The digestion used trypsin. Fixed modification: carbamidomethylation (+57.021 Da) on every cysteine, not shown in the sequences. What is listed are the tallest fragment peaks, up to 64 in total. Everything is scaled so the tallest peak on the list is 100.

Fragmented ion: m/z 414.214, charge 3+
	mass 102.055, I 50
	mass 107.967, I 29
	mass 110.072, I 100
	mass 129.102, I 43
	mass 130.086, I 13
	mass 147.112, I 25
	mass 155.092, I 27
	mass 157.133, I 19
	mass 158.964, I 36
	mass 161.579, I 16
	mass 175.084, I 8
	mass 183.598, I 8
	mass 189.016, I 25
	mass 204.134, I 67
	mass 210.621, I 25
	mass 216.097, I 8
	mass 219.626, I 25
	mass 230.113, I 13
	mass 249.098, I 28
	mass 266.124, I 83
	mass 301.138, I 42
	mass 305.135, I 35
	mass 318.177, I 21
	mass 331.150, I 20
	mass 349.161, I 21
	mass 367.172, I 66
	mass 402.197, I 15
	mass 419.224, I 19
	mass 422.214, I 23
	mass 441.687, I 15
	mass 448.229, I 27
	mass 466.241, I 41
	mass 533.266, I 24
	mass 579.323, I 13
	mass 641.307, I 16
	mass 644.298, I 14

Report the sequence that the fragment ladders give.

The precursor ion at m/z 414.214 carries charge 3+, so its neutral mass is 1239.620 Da.

y ladder, starting at 19.018 for water plus a proton, read from the C-terminus:
y1 147.112: +128.094 = K
y2 204.134: +57.022 = G
y3 318.177: +114.043 = N
y4 419.224: +101.047 = T
y5 533.266: +114.042 = N
Spacing between the final y ion and MH+: 707.36 = residues left unassigned

b series from the N-terminal end, starting value H+ (1.007):
b2 266.124: +265.117 = a gap that may be H + Q (this step gives no order)
b3 367.172: +101.048 = T
b4 466.241: +99.069 = V
b5 579.323: +113.082 = L/I

Joining the ladders at b 579.323 and y 533.266: 129.05 = E

So far the sequence reads {265.117}TVLENTNGK, with masses in place of the unread parts. L = Leu or Ile.

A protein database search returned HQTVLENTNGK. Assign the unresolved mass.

265.117 = HQ (calculated 265.117)
Whole peptide: calculated 1239.621 Da, measured 1239.620.

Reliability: confident
Peaks accounted for:
mz,ion
147.112,y1+
204.134,y2+
318.177,y3+
419.224,y4+
533.266,y5+
266.124,b2+
367.172,b3+
466.241,b4+
579.323,b5+
129.102,y1-H2O+
130.086,y1-NH3+
402.197,y4-NH3+
644.298,y6-H2O+
249.098,b2-NH3+
349.161,b3-H2O+
175.084,b3-H2O++
448.229,b4-H2O+
216.097,internal NT
230.113,internal QT
102.055,imm(E)
110.072,imm(H)